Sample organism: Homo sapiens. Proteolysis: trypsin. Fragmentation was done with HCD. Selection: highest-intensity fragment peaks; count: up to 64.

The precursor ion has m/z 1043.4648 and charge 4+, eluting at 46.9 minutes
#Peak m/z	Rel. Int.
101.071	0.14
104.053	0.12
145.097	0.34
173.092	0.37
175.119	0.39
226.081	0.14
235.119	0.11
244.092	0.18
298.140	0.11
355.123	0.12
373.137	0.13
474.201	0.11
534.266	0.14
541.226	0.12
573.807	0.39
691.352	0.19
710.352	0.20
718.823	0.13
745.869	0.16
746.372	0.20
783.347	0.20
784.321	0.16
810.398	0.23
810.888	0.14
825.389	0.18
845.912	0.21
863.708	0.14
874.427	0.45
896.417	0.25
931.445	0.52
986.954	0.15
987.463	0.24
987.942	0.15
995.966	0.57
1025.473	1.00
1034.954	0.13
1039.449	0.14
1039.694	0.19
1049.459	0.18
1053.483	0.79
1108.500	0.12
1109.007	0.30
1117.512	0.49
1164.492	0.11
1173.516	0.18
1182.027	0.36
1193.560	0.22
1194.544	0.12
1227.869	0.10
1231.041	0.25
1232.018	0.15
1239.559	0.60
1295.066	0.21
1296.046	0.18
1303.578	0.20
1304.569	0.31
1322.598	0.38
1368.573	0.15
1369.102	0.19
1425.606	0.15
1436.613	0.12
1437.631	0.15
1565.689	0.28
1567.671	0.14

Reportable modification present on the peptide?
No reportable modification.

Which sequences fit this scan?
- TAMSTPHVAEPAENEQDEQDENGAEASADLRADAMAKDR [almost certain]

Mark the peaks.
101.071: imm Q
104.053: imm M
145.097: a2
173.092: b2
175.119: y1
226.081: EN-H2O internal
235.119: PH internal
244.092: EN internal
298.140: AEP internal
355.123: ENE-H2O internal
373.137: ENE internal
474.201: b5-H2O
534.266: PHVAE internal
541.226: PAENE internal
573.807: y10^2
691.352: y6
710.352: y13^2
718.823: b14^2
745.869: y14^2
746.372: y14^2 M+1
783.347: b15^2
810.398: y15^2
825.389: b8
845.912: y16^2
874.427: y17^2
896.417: b9
931.445: y18^2
986.954: y19-H2O^2
987.463: y19-NH3^2
995.966: y19^2
1025.473: b10
1049.459: y29^3
1053.483: y20^2
1108.500: y21-H2O^2
1109.007: y21-NH3^2
1117.512: y21^2
1173.516: y22-NH3^2
1182.027: y22^2
1193.560: b12
1231.041: y23-NH3^2
1232.018: b23-H2O^2
1239.559: y23^2
1295.066: y24-NH3^2
1303.578: y24^2
1322.598: b13
1565.689: b15

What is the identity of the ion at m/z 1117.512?
What appears at m/z 1117.512 is y21^2, namely the last 21 residues (QDENGAEASADLRADAMAKDR), charge 2+.

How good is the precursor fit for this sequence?
The calculated value is m/z 1043.4607, and the resulting error is +3.9 ppm.

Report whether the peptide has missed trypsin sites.
Total missed: 2 (after R31 and K37).

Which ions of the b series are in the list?
b2, b8, b9, b10, b12, b13, b14 and b15.